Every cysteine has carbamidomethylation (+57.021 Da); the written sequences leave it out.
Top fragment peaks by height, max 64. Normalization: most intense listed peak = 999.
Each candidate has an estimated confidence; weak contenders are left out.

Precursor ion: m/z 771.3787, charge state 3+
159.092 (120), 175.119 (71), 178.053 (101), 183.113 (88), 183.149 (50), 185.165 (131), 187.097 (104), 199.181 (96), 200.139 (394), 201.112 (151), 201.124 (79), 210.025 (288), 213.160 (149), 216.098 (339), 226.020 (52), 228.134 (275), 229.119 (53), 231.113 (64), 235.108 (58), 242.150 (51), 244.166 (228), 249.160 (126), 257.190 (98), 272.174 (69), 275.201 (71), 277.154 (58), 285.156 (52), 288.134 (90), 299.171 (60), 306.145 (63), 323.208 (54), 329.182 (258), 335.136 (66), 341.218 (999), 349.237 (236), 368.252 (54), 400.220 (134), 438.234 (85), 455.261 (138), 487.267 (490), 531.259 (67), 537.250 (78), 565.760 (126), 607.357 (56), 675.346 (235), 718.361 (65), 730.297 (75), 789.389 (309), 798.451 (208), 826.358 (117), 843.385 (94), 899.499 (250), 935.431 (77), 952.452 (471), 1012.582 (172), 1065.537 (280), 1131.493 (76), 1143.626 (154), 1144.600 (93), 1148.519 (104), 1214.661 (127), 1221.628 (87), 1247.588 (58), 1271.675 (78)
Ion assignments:
185.165 VL-CO internal
200.139 a2
201.124 DI-CO internal
213.160 VL internal
228.134 b2
229.119 DI internal
244.166 y2
249.160 LY-CO internal
277.154 LY internal
285.156 b3
288.134 FTG-H2O internal
299.171 LGQ internal
306.145 FTG internal
323.208 y3-H2O
335.136 YNG internal
341.218 y3
438.234 y4-NH3
455.261 y4
675.346 y6
730.297 b7
789.389 y7
826.358 b8-NH3
843.385 b8
935.431 y8-NH3
952.452 y8
1065.537 y9
1131.493 b11-NH3
1148.519 b11
1221.628 y11
1247.588 b12
Best candidate: NLGQDSDIFTGVLYNGYNPPK (almost certain)
Calculated monoisotopic mass: 2311.1121 Da; Cleavages seen: 13 of 20; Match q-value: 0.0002; Order not shown by the fragments: N1-L2, Q4-D7, F9-T10, G16-Y17, P20-K21
Probable second peptide in the scan: TNLAMITPTIPGWK/2 at m/z 771.92, with b2 216.098, b3 329.182, b4 400.220, y4 487.267, b5 531.259, y7 798.451, y8 899.499, y9 1012.582, y10 1143.626, y11 1214.661

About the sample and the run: The material is from Porites lobata. Digestion enzyme: trypsin. MS instrument: Q Exactive | fragmentation: HCD.